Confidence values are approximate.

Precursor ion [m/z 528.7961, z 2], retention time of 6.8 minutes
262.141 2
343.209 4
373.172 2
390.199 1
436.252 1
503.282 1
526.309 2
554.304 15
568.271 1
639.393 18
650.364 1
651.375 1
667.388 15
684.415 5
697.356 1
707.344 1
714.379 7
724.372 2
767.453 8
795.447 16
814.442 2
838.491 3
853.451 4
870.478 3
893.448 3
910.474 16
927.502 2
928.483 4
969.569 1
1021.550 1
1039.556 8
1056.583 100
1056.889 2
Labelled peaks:
ion	m/z
y2	262.141
b3	343.209
y3-NH3	373.172
y3	390.199
y4	503.282
a5	526.309
b5	554.304
internal PNLQD	568.271
a6	639.393
b6-NH3	650.364
b6	667.388
y6-NH3	697.356
y6	714.379
a7	767.453
b7	795.447
y7-NH3	853.451
y7	870.478
b8-NH3	893.448
b8	910.474
precursor	1056.583
Proposed peptides:
#1 SVRPNLQDK [99%]
Mods: none
Calculated mass: 1055.5724 Da
Mass error: +5.0 ppm
Explained intensity: 88%
Cleavages seen: 6 of 8
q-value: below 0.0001
From protein: Sorbin and SH3 domain-containing protein 2 (Sorbs2, Q3UTJ2)
Residues: 72-80
Organism: Mus musculus

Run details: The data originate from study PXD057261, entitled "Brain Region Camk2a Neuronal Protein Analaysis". Sample source (organism): Mus musculus. Sample conditions: extract: BONCAT-labelled protein enrichment (DBCO beads). Protein cleavage by trypsin. Tandem mass spectra were obtained on timsTOF Pro.